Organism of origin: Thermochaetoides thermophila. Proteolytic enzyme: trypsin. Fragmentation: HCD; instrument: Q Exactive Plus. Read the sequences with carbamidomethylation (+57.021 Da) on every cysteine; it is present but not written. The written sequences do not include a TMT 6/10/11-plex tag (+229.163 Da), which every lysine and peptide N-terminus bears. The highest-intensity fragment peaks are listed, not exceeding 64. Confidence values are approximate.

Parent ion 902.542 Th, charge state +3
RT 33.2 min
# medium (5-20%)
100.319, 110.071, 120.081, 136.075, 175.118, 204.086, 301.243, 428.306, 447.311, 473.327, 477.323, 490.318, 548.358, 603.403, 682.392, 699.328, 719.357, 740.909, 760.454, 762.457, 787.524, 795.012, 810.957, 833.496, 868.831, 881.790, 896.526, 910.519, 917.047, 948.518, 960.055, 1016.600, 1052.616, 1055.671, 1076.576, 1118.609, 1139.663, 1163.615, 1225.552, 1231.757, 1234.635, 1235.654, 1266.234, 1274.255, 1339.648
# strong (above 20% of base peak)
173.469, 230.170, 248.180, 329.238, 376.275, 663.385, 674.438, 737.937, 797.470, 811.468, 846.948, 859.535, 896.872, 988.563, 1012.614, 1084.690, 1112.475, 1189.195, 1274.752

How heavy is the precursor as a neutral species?
2704.604 Da, from (m/z − 1.00728) × 3.

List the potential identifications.
VVNAFIDEKFPTVIALNK
Probability correct: 99%

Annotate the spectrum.
y1: 376.275
y2: 490.318
y3: 603.403
y4: 674.438
y5: 787.524
y8: 1084.690
y9: 1231.757
y10²⁺: 795.012
y11²⁺: 859.535
y12²⁺: 917.047
y16²⁺: 1139.663
y17²⁺: 1189.195
b1: 329.238
b2: 428.306
b5: 760.454
b7: 988.563
b9²⁺: 737.937
b10²⁺: 811.468
b12²⁺: 910.519
b13²⁺: 960.055
b14²⁺: 1016.600
a1: 301.243
precursor-NH3³⁺: 896.872
imm F: 120.081
cleaved tag: 230.170